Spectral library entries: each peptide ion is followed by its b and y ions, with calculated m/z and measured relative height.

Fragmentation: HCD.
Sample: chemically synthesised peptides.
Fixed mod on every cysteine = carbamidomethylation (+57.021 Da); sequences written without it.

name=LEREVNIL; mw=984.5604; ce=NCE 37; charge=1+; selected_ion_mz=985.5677
peak_mz | int (%) | ion
243.134 | 36 | b2
399.235 | 37 | b3
528.278 | 22 | b4
741.389 | 42 | b6
743.441 | 37 | y6
854.473 | 13 | b7
872.484 | 100 | y7
END

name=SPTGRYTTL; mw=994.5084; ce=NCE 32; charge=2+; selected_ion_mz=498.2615
peak_mz | int (%) | ion
132.102 | 19 | y1
185.092 | 16 | b2
233.150 | 13 | y2
382.190 | 6 | b7(2+)
454.745 | 39 | y8(2+)
499.262 | 9 | b5
662.326 | 12 | b6
710.383 | 36 | y6
811.431 | 100 | y7
864.421 | 8 | b8
END

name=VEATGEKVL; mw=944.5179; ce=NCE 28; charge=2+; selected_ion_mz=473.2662
peak_mz | int (%) | ion
132.102 | 13 | y1
229.118 | 100 | b2
231.170 | 4 | y2
300.155 | 15 | b3
323.692 | 3 | y6(2+)
359.211 | 1 | y7(2+)
359.265 | 11 | y3
401.203 | 4 | b4
407.719 | 2 | b8(2+)
458.225 | 1 | b5
545.329 | 18 | y5
646.377 | 24 | y6
715.362 | 11 | b7
717.414 | 81 | y7
814.430 | 9 | b8
846.457 | 20 | y8
END

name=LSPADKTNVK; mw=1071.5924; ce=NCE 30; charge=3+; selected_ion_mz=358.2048
peak_mz | int (%) | ion
147.113 | 49 | y1
201.123 | 35 | b2
246.181 | 8 | y2
295.187 | 5 | y5(2+)
352.701 | 10 | y6(2+)
360.224 | 15 | y3
388.219 | 31 | y7(2+)
436.745 | 100 | y8(2+)
461.272 | 23 | y4
480.261 | 28 | y9(2+)
589.367 | 23 | y5
704.394 | 38 | y6
775.431 | 60 | y7
END

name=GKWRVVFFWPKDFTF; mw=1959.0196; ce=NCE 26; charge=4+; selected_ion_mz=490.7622
peak_mz | int (%) | ion
166.086 | 100 | y1
186.124 | 5 | b2
267.134 | 4 | y2
363.724 | 9 | b6(2+)
377.692 | 4 | y6(2+)
402.891 | 4 | b9(3+)
437.258 | 14 | b7(2+)
510.793 | 38 | b8(2+)
516.282 | 8 | b12(3+)
565.305 | 15 | b13(3+)
598.987 | 12 | b14(3+)
603.832 | 31 | b9(2+)
716.406 | 4 | b11(2+)
726.441 | 7 | b6
754.377 | 16 | y6
773.919 | 12 | b12(2+)
847.454 | 25 | b13(2+)
873.509 | 11 | b7
1020.578 | 12 | b8
1206.657 | 6 | b9
END

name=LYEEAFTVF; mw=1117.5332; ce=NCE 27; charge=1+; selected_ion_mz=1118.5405
peak_mz | int (%) | ion
265.155 | 20 | y2
277.155 | 42 | b2
366.202 | 4 | y3
406.197 | 46 | b3
513.271 | 8 | y4
535.240 | 59 | b4
606.277 | 100 | b5
753.345 | 59 | b6
854.393 | 57 | b7
953.461 | 21 | b8
END

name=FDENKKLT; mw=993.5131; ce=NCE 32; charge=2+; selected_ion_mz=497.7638
peak_mz | int (%) | ion
120.066 | 56 | y1
233.150 | 22 | y2
263.103 | 83 | b2
302.195 | 7 | y5(2+)
361.245 | 27 | y3
366.716 | 24 | y6(2+)
381.693 | 6 | b6(2+)
392.145 | 13 | b3
424.230 | 100 | y7(2+)
438.235 | 71 | b7(2+)
489.340 | 15 | y4
506.188 | 11 | b4
603.382 | 24 | y5
634.283 | 12 | b5
732.425 | 37 | y6
762.378 | 33 | b6
847.452 | 51 | y7
875.462 | 18 | b7
END

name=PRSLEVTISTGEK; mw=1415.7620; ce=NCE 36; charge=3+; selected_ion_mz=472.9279
peak_mz | int (%) | ion
147.113 | 15 | y1
171.100 | 1 | b3(2+)
254.161 | 7 | b2
276.155 | 5 | y2
292.164 | 12 | b5(2+)
333.177 | 21 | y3
341.193 | 6 | b3
341.698 | 1 | b6(2+)
392.222 | 3 | b7(2+)
434.225 | 21 | y4
454.277 | 17 | b4
521.257 | 66 | y5
583.320 | 100 | b5
634.341 | 24 | y6
682.388 | 24 | b6
735.388 | 23 | y7
783.436 | 12 | b7
834.457 | 2 | y8
END